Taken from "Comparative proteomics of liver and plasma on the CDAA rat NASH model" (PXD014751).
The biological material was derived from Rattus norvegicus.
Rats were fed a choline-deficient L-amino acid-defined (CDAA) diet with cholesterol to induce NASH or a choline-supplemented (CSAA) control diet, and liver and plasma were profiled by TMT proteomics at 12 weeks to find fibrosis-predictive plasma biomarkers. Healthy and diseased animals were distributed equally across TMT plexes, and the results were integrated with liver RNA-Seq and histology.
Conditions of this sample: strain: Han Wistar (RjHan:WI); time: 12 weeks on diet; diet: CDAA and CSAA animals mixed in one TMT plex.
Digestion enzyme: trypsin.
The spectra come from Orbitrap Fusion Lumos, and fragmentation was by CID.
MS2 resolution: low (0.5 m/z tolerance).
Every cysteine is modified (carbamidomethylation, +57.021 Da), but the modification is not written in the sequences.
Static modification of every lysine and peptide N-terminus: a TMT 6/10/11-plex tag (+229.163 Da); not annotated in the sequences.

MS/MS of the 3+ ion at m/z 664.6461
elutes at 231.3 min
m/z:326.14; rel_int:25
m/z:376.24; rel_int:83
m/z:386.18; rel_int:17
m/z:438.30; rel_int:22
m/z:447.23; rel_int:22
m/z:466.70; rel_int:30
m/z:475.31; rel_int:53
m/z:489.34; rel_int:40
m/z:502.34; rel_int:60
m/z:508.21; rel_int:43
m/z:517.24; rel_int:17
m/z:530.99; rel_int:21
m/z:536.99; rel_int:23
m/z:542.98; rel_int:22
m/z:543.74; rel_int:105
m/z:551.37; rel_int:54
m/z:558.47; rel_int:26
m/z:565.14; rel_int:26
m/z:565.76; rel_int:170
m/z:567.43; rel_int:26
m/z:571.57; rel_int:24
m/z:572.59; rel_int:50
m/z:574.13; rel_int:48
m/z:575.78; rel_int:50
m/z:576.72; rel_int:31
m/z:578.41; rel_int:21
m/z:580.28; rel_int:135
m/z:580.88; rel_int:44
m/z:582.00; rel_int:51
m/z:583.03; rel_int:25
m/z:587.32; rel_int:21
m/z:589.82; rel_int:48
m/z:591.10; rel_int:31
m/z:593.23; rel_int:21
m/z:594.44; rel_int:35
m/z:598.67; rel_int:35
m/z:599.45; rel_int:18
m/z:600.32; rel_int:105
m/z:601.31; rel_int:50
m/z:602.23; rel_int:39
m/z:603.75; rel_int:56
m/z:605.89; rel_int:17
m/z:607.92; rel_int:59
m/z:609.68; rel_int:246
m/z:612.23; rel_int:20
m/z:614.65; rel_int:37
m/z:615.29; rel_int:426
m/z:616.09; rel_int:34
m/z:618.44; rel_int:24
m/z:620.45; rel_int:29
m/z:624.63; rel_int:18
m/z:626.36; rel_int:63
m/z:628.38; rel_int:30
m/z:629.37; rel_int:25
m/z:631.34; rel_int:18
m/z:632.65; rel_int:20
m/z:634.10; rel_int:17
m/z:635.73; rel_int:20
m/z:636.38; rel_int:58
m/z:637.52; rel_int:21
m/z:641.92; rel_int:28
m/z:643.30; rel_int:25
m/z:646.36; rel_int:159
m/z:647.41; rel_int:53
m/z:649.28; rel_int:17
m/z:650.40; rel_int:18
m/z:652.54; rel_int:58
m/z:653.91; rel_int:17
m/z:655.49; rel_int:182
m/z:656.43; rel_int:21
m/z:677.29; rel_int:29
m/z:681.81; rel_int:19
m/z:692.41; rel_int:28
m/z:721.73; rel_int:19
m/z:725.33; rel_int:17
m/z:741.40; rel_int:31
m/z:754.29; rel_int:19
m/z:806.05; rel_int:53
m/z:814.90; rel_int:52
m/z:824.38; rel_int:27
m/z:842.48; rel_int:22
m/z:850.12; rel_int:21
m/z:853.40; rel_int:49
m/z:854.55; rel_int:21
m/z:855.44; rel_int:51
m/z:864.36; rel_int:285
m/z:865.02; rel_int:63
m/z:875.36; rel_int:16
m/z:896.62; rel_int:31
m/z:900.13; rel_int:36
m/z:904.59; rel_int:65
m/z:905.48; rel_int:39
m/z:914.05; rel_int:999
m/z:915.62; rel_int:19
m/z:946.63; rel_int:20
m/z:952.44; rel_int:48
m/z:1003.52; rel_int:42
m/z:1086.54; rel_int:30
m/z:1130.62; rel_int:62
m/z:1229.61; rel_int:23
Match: QCEDLGAFTETM[Oxidation]VVF
Confidence: 90%
PTMs: oxidation on M12
Chemical formula: C84[13C]4H135N18[15N]O29S2
Calculated monoisotopic mass: 1990.9219 Da
Protein match: Complement C3 (C3, P01026)
Protein positions: 1645-1659
Organism: Rattus norvegicus
Neutral mass: 1990.916 Da
Specificity: one end was not made by the enzyme
Fragment assignments: b14^2 = 914.05, b13^2 = 864.36, b7 = 1003.52, y7 = 842.48